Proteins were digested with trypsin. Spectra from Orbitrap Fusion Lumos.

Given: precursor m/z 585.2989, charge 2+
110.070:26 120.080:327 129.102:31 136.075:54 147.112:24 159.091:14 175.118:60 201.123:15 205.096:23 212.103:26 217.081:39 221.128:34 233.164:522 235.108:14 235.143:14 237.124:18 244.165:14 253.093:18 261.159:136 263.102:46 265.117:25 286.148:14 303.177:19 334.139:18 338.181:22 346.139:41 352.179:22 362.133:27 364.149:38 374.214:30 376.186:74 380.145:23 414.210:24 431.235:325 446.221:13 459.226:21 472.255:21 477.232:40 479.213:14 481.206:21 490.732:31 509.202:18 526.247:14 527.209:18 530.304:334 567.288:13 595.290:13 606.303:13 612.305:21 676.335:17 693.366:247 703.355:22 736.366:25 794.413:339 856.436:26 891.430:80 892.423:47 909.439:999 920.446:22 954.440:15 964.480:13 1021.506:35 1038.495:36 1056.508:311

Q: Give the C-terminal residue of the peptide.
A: Arginine, written R.

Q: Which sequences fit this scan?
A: IFDTYVGAQR
Match confidence: 99%

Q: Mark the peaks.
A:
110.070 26 n/a
120.080 327 immonium F
129.102 31 n/a
136.075 54 immonium Y
147.112 24 n/a
159.091 14 n/a
175.118 60 y1
201.123 15 n/a
205.096 23 n/a
212.103 26 n/a
217.081 39 internal DT
221.128 34 n/a
233.164 522 a2
235.108 14 internal FD-CO
235.143 14 n/a
237.124 18 internal TY-CO
244.165 14 n/a
253.093 18 n/a
261.159 136 b2
263.102 46 internal FD
265.117 25 internal TY
286.148 14 y2-NH3
303.177 19 y2
334.139 18 n/a
338.181 22 n/a
346.139 41 internal FDT-H2O
352.179 22 n/a
362.133 27 internal DTY-H2O
364.149 38 internal FDT
374.214 30 y3
376.186 74 b3
380.145 23 internal DTY
414.210 24 y4-NH3
431.235 325 y4
446.221 13 y8-H2O²⁺
459.226 21 b4-H2O
472.255 21 n/a
477.232 40 b4
479.213 14 internal DTYV
481.206 21 n/a
490.732 31 n/a
509.202 18 n/a
526.247 14 n/a
527.209 18 internal FDTY
530.304 334 y5
567.288 13 n/a
595.290 13 n/a
606.303 13 n/a
612.305 21 n/a
676.335 17 y6-NH3
693.366 247 y6
703.355 22 n/a
736.366 25 n/a
794.413 339 y7
856.436 26 n/a
891.430 80 y8-H2O
892.423 47 n/a
909.439 999 y8
920.446 22 n/a
954.440 15 n/a
964.480 13 n/a
1021.506 35 n/a
1038.495 36 y9-H2O
1056.508 311 y9

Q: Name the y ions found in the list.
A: y1, y2, y3, y4, y5, y6, y7, y8 and y9.

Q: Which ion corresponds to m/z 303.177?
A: The ion at m/z 303.177 is y2, corresponding to the last 2 residues (QR), charge 1+.

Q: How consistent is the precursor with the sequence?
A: theoretical_mz=585.3011; error=-3.8 ppm.